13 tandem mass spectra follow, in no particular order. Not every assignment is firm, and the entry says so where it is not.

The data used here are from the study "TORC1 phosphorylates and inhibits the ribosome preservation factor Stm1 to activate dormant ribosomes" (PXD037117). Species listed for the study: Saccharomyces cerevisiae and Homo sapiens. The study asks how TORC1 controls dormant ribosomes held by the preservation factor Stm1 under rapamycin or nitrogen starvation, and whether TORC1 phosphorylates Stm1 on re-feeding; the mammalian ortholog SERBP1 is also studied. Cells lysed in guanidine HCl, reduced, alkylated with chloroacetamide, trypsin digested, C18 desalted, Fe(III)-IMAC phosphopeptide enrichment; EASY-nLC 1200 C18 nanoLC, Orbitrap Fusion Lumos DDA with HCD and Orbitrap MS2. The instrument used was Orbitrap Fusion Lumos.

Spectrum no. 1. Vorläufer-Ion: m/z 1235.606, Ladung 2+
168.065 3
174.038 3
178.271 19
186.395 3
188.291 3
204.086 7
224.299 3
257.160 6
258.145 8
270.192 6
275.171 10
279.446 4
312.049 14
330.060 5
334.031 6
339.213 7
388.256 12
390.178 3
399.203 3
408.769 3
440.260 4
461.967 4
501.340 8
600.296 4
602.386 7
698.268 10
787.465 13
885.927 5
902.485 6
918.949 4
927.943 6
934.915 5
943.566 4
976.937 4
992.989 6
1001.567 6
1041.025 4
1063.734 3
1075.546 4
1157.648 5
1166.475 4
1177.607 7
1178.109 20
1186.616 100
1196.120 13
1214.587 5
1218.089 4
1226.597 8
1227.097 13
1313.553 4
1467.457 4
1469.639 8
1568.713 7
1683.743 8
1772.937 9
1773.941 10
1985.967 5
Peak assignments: 275.171 (y2 +QK) | 388.256 (y3 +I) | 501.340 (y4 +L) | 602.386 (y5 +T) | 787.465 (y7 +NA) | 902.485 (y8 +D) | 1001.567 (y9 +V) | 1157.648 (y11 +GV) | 1772.937 (y18) | 270.192 (b2 +RI) | 698.268 (b5 +S[+79.9663]TC[+57.0215]) | 1313.553 (b12) | 1469.639 (b14 +GV) | 1568.713 (b15 +V) | 1683.743 (b16 +D) | 934.915 (b18^2 +NA) | 257.160 (y2-H2O) | 258.145 (y2-NH3) | 339.213 (b3-H3PO4) | 440.260 (b4-H3PO4) | 600.296 (b5-H3PO4) | 885.927 (b18-H3PO4^2) | 992.989 (b20-H3PO4^2) | 1186.616 (precursor-H3PO4^2) | 1226.597 (precursor-H2O^2) | 1227.097 (precursor-NH3^2) | 1773.941 (y18 iso1)
Match: RIS[+79.9663]TC[+57.0215]PSTASTAGVVDNATLIQK
Certainty: strong, 90%
Next best: RIST[+79.9663]C[+57.0215]PSTASTAGVVDNATLIQK - very weak, 10%
Formula: C99H173N30O39PS
Monoisotopic mass: 2469.1935 Da
Order not shown by the fragments: R1-I2, S3-C5, P6-A12, G13-V14, N17-A18, Q22-K23

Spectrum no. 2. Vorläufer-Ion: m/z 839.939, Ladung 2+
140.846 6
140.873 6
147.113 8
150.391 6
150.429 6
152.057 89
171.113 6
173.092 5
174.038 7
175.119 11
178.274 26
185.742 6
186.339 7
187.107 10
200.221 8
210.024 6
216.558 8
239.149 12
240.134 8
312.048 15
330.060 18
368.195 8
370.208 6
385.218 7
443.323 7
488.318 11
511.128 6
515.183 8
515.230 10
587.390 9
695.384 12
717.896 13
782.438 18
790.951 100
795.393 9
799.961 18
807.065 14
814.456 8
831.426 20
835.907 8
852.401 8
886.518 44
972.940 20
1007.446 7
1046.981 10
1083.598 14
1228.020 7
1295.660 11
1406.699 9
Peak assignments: no assignments
Match: none found

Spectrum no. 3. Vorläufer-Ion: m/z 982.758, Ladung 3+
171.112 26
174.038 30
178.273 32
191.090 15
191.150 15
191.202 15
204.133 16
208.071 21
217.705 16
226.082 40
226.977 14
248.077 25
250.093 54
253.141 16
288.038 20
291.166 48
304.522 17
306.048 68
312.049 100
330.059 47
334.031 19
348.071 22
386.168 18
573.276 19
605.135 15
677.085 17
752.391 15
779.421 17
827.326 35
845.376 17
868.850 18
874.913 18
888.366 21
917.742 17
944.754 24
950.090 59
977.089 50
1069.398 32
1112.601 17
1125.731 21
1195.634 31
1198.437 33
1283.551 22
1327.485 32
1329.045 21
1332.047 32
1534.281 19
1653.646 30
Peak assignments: no assignments
Match: not identified

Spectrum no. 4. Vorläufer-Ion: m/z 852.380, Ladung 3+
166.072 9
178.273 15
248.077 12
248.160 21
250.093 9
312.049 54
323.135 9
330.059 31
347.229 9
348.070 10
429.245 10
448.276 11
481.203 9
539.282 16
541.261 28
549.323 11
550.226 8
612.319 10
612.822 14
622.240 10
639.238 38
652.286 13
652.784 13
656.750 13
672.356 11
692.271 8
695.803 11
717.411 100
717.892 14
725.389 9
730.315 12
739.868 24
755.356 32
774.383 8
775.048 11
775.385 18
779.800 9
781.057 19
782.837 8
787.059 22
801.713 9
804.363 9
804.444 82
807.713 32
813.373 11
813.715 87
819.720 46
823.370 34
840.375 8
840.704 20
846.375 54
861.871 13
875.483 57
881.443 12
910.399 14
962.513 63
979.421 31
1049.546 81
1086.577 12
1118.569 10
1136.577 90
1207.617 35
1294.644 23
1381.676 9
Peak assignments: 248.160 (y2 +TK) | 347.229 (y3 +V) | 448.276 (y4 +T) | 549.323 (y5 +T) | 717.411 (y7 +PA) | 804.444 (y8 +S) | 875.483 (y9 +A) | 962.513 (y10 +S) | 1049.546 (y11 +S) | 1136.577 (y12 +S) | 1207.617 (y13 +A) | 1294.644 (y14 +S) | 1381.676 (y15 +S) | 739.868 (y16^2 +P) | 429.245 (b4) | 823.370 (b7 +S[+79.9663]NL) | 910.399 (b8 +S) | 1118.569 (y12-H2O) | 774.383 (y17-H3PO4^2) | 692.271 (b6-H2O) | 725.389 (b7-H3PO4) | 979.421 (b9-H3PO4) | 622.240 (b11-H2O^2) | 819.720 (precursor-H3PO4^3) | 846.375 (precursor-H2O^3)
Match: DGKKS[+79.9663]NLSS[+79.9663]PSSASSSASPATTVTK
Certainty: strong, 90%
Next best: DGKKS[+79.9663]NLS[+79.9663]SPSSASSSASPATTVTK - very weak, 5%
Formula: C97H169N29O47P2
Monoisotopic mass: 2554.1201 Da
Order not shown by the fragments: D1-K4, S5-L7, P19-A20, T24-K25

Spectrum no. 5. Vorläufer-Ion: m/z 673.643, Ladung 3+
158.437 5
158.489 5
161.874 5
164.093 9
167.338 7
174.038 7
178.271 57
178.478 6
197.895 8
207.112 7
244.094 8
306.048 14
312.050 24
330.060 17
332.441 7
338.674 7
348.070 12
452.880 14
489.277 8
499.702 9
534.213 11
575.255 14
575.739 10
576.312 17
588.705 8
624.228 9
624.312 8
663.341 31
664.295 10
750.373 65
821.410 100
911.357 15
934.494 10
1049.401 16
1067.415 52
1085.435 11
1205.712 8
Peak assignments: no assignments
Match: not identified

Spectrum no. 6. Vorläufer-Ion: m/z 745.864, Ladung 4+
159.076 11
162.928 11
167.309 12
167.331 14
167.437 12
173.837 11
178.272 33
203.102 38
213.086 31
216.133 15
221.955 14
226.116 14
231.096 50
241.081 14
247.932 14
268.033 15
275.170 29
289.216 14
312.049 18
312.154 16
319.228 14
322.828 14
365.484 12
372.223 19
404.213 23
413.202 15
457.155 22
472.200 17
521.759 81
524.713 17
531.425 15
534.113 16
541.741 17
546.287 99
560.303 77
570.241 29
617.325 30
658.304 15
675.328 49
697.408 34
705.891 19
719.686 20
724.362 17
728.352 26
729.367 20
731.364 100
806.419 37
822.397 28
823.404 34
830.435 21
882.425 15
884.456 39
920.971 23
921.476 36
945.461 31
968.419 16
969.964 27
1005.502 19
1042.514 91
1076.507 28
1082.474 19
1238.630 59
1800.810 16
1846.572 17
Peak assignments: no assignments
Match: no peptide assigned

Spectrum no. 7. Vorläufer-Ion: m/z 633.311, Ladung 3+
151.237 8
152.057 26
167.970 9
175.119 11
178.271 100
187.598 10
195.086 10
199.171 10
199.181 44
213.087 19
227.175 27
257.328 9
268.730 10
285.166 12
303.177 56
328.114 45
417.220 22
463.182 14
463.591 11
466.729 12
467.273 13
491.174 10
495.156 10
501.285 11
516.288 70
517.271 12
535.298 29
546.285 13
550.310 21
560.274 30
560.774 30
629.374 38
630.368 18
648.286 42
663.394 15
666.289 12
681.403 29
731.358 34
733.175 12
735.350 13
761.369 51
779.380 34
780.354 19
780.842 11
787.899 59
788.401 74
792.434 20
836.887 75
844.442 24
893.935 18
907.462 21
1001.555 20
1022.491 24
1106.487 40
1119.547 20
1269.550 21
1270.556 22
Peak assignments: 175.119 (y1 +R) | 303.177 (y2 +Q) | 417.220 (y3 +N) | 516.288 (y4 +V) | 629.374 (y5 +I) | 792.434 (y6 +Y) | 907.462 (y7 +D) | 1022.491 (y8 +D) | 1119.547 (y9 +P) | 560.274 (y9^2) | 285.166 (b2 +RQ) | 779.380 (b6) | 1106.487 (b9 +PDD) | 1269.550 (b10 +Y) | 467.273 (b4-H3PO4) | 648.286 (b5-H2O) | 681.403 (b6-H3PO4) | 761.369 (b6-H2O) | 328.114 (internal PDD) | 491.174 (internal PDDY) | 560.774 (y9^2 iso1) | 630.368 (y5 iso1) | 1270.556 (b10 iso1)
Match: RQS[+79.9663]ITLPDDYIVNQR
Certainty: very strong, 98%
Formula: C78H129N24O29P
Monoisotopic mass: 1896.9095 Da
Order not shown by the fragments: R1-Q2, S3-L6

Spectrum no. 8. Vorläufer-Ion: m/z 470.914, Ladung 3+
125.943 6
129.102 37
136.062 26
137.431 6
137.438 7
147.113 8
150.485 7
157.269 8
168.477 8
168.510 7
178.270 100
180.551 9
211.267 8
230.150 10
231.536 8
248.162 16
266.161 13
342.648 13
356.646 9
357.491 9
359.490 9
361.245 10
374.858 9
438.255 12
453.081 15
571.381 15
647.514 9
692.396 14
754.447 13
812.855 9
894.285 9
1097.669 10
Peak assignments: 147.113 (y1 +K) | 248.162 (y2 +T) | 361.245 (y3 +L) | 571.381 (y5 +PL) | 230.150 (b2 +TK) | 129.102 (y1-H2O) | 754.447 (y7-H3PO4) | 438.255 (precursor-H3PO4^3)
Match: TKESLNS[+79.9663]PLLTK
Certainty: strong, 95%
Formula: C58H104N15O23P
Monoisotopic mass: 1409.7167 Da
Order not shown by the fragments: T1-K2, E3-S7, P8-L9

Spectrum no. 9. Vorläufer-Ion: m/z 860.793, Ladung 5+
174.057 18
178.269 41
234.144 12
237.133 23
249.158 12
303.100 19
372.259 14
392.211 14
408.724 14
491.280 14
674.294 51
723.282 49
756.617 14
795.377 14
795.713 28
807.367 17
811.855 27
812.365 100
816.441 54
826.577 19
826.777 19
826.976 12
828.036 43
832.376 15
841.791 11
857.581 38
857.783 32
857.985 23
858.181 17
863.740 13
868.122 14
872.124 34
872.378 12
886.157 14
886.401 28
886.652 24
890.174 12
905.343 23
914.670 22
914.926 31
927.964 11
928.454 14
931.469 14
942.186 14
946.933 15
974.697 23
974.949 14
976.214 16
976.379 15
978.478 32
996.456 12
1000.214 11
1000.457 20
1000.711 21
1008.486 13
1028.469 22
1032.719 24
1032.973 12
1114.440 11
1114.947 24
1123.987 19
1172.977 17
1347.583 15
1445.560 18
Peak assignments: no assignments
Match: unknown

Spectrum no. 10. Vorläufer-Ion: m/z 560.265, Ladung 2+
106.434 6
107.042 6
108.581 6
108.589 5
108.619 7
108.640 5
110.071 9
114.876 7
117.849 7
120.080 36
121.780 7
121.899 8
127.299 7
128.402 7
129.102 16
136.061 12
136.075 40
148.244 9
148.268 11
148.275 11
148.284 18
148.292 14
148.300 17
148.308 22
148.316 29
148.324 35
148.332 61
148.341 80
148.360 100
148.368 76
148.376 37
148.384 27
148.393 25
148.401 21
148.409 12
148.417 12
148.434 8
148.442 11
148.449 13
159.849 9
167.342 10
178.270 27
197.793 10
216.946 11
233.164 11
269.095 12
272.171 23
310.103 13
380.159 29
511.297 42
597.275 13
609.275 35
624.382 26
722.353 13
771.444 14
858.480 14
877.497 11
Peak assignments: 272.171 (y2 +PR) | 609.275 (y5 +GIS[+79.9663]) | 722.353 (y6 +I) | 624.382 (y6-H3PO4) | 771.444 (y7-H3PO4) | 858.480 (y8-H3PO4) | 380.159 (b3-H2O) | 511.297 (precursor-H3PO4^2) | 120.080 (immonium F) | 136.075 (immonium Y)
Match: YSFIGIS[+79.9663]PR
Certainty: very strong, 99%
Formula: C49H75N12O16P
Monoisotopic mass: 1118.5162 Da
Order not shown by the fragments: Y1-F3, G5-S7, P8-R9

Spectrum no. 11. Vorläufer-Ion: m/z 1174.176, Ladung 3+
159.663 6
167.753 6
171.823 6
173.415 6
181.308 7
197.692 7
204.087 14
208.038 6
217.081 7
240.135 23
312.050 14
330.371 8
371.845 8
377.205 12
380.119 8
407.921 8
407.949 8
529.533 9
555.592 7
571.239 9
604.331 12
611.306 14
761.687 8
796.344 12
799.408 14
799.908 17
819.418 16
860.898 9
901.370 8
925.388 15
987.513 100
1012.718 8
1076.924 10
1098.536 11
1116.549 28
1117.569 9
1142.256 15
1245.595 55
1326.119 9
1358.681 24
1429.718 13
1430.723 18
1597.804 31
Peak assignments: no assignments
Match: unassigned

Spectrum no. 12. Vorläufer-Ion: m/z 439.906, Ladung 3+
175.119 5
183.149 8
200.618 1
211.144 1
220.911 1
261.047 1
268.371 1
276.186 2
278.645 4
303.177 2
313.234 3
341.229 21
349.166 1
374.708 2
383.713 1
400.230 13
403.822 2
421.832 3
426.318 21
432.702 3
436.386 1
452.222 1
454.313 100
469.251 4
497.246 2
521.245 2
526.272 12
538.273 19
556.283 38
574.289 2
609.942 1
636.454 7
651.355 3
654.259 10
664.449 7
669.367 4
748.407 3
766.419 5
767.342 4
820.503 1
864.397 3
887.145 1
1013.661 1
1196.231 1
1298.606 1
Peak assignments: 175.119 (y1 +R) | 303.177 (y2 +Q) | 400.230 (y3 +P) | 200.618 (y3^2) | 654.259 (y5 +SS[+79.9663]) | 767.342 (y6 +I) | 864.397 (y7 +P) | 432.702 (y7^2) | 341.229 (b3 +RLA) | 454.313 (b4 +I) | 276.186 (b5^2 +P) | 664.449 (b6 +I) | 469.251 (y4-H3PO4) | 556.283 (y5-H3PO4) | 278.645 (y5-H3PO4^2) | 669.367 (y6-H3PO4) | 766.419 (y7-H3PO4) | 383.713 (y7-H3PO4^2) | 820.503 (b8-H3PO4) | 313.234 (a3) | 426.318 (a4) | 636.454 (a6) | 183.149 (internal IP-CO) | 211.144 (internal IP)
Match: RLAIPISS[+79.9663]PQR
Certainty: very strong, 98%
Formula: C54H97N18O18P
Monoisotopic mass: 1316.6966 Da
Order not shown by the fragments: R1-A3, S7-S8

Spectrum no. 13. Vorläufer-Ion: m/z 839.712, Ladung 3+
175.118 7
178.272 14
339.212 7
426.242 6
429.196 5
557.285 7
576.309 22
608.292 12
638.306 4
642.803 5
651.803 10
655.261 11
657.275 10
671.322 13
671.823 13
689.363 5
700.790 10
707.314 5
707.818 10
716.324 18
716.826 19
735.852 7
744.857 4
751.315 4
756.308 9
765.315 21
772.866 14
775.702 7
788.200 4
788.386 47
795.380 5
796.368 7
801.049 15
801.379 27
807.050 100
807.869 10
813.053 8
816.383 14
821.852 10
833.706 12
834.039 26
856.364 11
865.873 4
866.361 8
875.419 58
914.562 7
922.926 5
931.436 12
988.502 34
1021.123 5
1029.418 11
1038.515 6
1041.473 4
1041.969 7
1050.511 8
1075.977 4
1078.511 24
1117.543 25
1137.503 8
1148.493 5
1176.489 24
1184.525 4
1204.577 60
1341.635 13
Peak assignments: 175.118 (y1 +R) | 576.309 (y5) | 788.386 (y7 +PD) | 875.419 (y8 +S) | 988.502 (y9 +I) | 1117.543 (y10 +E) | 1204.577 (y11 +S) | 1341.635 (y12 +H) | 671.322 (y12^2) | 744.857 (y13^2 +F) | 655.261 (b5) | 866.361 (b8 +PGG) | 1029.418 (b9 +Y) | 1176.489 (b10 +F) | 657.275 (b11^2 +H) | 700.790 (b12^2 +S) | 765.315 (b13^2 +E) | 821.852 (b14^2 +I) | 735.852 (y13-H2O^2) | 922.926 (y17-H2O^2) | 339.212 (b3-H3PO4) | 426.242 (b4-H3PO4) | 557.285 (b5-H3PO4) | 931.436 (b9-H3PO4) | 1078.511 (b10-H3PO4) | 608.292 (b11-H3PO4^2) | 651.803 (b12-H3PO4^2) | 716.324 (b13-H3PO4^2) | 756.308 (b13-H2O^2) | 772.866 (b14-H3PO4^2) | 816.383 (b15-H3PO4^2) | 856.364 (b15-H2O^2) | 1148.493 (a10) | 807.050 (precursor-H3PO4^3) | 833.706 (precursor-H2O^3) | 834.039 (precursor-NH3^3) | 671.823 (y12^2 iso1) | 716.826 (b13-H3PO4^2 iso1)
Match: RIS[+79.9663]SMPGGYFHSEISPDSTVNR
Certainty: weak, 60%
Next best: RISS[+79.9663]MPGGYFHSEISPDSTVNR - weak, 40%